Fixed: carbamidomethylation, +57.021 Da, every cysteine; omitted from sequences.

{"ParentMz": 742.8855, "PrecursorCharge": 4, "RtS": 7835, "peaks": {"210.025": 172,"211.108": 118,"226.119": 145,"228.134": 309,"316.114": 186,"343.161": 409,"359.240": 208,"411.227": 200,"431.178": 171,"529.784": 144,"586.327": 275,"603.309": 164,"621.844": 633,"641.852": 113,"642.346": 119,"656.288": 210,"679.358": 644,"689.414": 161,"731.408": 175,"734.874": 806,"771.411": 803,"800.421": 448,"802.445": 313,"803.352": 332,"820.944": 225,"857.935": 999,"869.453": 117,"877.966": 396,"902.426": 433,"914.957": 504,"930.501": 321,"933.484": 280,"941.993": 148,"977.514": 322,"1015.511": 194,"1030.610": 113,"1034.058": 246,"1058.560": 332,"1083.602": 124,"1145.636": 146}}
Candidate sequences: {"LN(+0.98)SDPQFVLAQNVGTTHDLLDICLKR": "30%", "LNSDPQ(+0.98)FVLAQNVGTTHDLLDICLKR": "25%"}
Observed mass: 2967.513 Da
Peak annotations (top candidate): {"y13²⁺": 771.41, "b8": 902.43, "y15²⁺": 877.97, "b7": 803.35, "y17²⁺": 977.51, "y16-NH3²⁺": 933.48, "y18²⁺": 1034.06, "y14²⁺": 820.94, "b6": 656.29, "b9": 1015.51, "b4": 431.18, "y5": 689.41, "y16²⁺": 941.99, "y9": 1145.64, "b2-H2O": 211.11, "y15-NH3²⁺": 869.45, "y10²⁺": 641.85, "y8": 1030.61}

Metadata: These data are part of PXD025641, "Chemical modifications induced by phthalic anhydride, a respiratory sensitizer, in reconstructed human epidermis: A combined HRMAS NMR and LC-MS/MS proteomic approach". Taxonomy: Homo sapiens. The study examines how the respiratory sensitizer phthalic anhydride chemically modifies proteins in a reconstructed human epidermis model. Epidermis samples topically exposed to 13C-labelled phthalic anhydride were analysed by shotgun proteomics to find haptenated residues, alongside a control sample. Experimental condition: material: reconstructed human epidermis. Peptides were produced with trypsin as the protease. The measurements were made on Q Exactive HF.